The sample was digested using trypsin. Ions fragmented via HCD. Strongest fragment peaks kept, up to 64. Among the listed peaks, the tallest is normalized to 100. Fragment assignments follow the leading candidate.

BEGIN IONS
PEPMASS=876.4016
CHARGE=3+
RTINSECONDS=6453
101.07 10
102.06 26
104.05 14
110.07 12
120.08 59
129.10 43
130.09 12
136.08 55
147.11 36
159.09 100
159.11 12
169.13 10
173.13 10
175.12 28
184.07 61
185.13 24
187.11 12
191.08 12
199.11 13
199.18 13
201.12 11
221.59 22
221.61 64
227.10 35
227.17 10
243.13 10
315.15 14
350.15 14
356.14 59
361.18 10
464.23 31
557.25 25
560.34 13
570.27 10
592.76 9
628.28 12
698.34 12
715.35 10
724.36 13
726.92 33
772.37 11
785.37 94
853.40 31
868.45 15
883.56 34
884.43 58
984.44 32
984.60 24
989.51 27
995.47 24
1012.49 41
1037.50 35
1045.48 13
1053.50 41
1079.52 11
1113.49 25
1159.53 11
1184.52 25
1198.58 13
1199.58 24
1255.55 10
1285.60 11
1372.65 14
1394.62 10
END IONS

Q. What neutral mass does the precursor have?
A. By the relation M = (m/z − 1.00728) × 3, M is 2626.183 Da.

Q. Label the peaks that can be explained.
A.
- 101.07: imm. Q
- 102.06: imm. E
- 104.05: imm. M
- 110.07: imm. H
- 120.08: imm. F
- 129.10: y1-H2O+
- 130.09: y1-NH3+
- 147.11: y1+
- 159.09: imm. W
- 159.11: a2+
- 187.11: b2+
- 243.13: internal IE
- 315.15: internal WQ
- 464.23: y4+
- 557.25: b10++
- 592.76: b11++
- 628.28: b12++
- 698.34: y6+
- 724.36: b7+
- 785.37: y7+
- 853.40: b8+
- 884.43: y8+
- 984.44: b9+
- 995.47: y9-NH3+
- 1012.49: y9+
- 1113.49: b10+
- 1184.52: b11+
- 1198.58: y10+
- 1285.60: y11+
- 1372.65: y12+

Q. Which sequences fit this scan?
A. SVATHDIEMEAASSWQVSSFSETK
Confidence: secure

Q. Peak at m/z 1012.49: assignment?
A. m/z 1012.49 is labelled y9+, which refers to the last 9 residues (QVSSFSETK), charge 1+.

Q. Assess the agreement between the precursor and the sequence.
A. theoretical_mz=876.4025; error=-1.0 ppm.

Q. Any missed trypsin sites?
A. Zero missed sites.

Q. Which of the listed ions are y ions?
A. y1, y4, y6, y7, y8, y9, y10, y11 and y12.